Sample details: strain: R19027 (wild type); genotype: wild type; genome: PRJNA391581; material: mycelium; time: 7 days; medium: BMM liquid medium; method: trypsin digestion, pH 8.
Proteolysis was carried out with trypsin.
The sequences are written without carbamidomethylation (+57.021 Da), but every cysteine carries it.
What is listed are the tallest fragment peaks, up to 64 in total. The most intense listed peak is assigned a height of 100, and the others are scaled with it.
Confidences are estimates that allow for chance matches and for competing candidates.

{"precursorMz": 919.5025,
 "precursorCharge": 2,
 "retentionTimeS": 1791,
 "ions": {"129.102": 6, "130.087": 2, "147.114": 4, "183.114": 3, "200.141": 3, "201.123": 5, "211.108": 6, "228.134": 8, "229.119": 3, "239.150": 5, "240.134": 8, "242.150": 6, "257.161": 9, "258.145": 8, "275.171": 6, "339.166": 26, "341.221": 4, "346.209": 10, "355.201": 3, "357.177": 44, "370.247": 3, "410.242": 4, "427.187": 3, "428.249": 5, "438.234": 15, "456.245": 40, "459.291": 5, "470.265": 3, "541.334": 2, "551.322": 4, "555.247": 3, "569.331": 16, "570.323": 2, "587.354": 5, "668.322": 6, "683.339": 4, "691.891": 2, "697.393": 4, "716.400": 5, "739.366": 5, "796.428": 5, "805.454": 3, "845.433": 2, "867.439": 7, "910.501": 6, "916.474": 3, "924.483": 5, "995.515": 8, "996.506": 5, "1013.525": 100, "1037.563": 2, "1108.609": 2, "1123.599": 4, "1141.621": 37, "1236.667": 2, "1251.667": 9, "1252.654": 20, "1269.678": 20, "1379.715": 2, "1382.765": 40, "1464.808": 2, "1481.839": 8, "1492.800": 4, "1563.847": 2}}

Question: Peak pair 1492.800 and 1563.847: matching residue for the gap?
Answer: Observed 71.047, residue mass 71.037, matched to alanine (A).

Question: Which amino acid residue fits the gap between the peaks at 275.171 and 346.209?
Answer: Gap of 71.038 observed, consistent with residue mass 71.037 for alanine (A).

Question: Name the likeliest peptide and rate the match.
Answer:
1) EVQVIQKPAEEQLAQK, probability 99%

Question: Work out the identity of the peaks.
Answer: 129.102 is y1-H2O, 130.087 is y1-NH3, 147.114 is y1, 200.141 is internal VQ-CO, 201.123 is a2, 211.108 is b2-H2O, 228.134 is internal VQ, 229.119 is b2, 242.150 is internal IQ, 257.161 is y2-H2O, 258.145 is y2-NH3, 275.171 is y2, 339.166 is b3-H2O, 341.221 is internal QVI, 346.209 is y3, 357.177 is b3, 370.247 is internal IQK, 428.249 is a4, 438.234 is b4-H2O, 456.245 is b4, 459.291 is y4, 541.334 is a5, 551.322 is b5-H2O, 569.331 is b5, 570.323 is y5-NH3, 587.354 is y5, 668.322 is internal PAEEQL, 691.891 is y12^2, 697.393 is b6, 716.400 is y6, 805.454 is y14^2, 845.433 is y7, 910.501 is p-H2O^2, 916.474 is y8, 995.515 is y9-H2O, 996.506 is y9-NH3, 1013.525 is y9, 1123.599 is y10-H2O, 1141.621 is y10, 1251.667 is b11, 1252.654 is y11-NH3, 1269.678 is y11, 1379.715 is b12, 1382.765 is y12, 1464.808 is y13-NH3, 1481.839 is y13, 1492.800 is b13, 1563.847 is b14

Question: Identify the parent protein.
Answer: ABC1 atypical kinase-like domain-containing protein (SMACR_02668, A0A8S9A830), residues 241 to 256.

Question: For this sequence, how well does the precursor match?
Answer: The error is -2.2 ppm, given a calculated m/z of 919.5045.

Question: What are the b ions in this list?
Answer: b2, b3, b4, b5, b6, b11, b12, b13 and b14.

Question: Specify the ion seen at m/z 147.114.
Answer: Peak m/z 147.114 -> y1: the last residue (K), charge 1+.